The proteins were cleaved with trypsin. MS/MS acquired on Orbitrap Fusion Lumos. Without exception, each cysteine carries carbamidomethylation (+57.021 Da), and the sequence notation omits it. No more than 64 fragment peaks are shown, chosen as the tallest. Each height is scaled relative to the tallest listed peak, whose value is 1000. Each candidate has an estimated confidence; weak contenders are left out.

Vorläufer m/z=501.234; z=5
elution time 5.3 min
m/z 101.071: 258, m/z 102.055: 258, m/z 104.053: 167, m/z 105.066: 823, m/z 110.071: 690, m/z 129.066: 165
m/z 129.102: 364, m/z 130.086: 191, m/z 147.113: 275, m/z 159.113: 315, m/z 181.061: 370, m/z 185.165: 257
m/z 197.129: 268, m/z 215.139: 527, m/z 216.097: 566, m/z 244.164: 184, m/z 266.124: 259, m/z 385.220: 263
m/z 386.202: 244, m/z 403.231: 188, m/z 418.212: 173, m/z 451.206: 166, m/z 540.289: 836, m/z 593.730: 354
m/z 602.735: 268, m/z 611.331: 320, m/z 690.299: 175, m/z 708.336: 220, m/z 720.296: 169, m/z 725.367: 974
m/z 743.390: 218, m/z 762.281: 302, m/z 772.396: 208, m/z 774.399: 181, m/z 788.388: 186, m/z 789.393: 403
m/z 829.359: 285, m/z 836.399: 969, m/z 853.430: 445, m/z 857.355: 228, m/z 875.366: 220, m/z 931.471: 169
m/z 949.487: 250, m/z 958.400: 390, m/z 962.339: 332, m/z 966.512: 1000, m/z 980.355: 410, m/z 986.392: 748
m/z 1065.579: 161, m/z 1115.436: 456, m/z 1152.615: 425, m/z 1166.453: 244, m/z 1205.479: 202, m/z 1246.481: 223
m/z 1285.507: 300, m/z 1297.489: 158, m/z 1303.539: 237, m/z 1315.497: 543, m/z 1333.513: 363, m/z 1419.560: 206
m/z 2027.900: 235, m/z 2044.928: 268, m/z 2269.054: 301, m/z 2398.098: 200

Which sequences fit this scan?
SQEIDDHQHEMSVLQNAHQQK
Match probability: 99%

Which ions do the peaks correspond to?
966.512 is y8 | 725.367 is y6 | 836.399 is y7-NH3 | 540.289 is y4 | 110.071 is imm(H) | 216.097 is b2 | 853.430 is y7 | 1152.615 is y10 | 129.102 is y1-H2O | 1333.513 is b11-NH3 | 611.331 is y5 | 2269.054 is y19-H2O | 147.113 is y1 | 2044.928 is y17 | 385.220 is y3-H2O | 266.124 is internal-HQ | 101.071 is imm(Q) | 102.055 is imm(E) | 949.487 is y8-NH3 | 386.202 is y3-NH3 | 2027.900 is y17-NH3 | 708.336 is y6-NH3 | 1419.560 is b12-H2O | 2398.098 is y20-NH3 | 130.086 is y1-NH3 | 403.231 is y3 | 104.053 is imm(M) | 451.206 is internal-QNAH | 1065.579 is y9

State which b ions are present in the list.
b2.

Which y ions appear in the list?
y1, y3, y4, y5, y6, y7, y8, y9, y10 and y17.

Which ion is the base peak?
The m/z 966.512 peak is y8, meaning the last 8 residues (LQNAHQQK), charge 1+.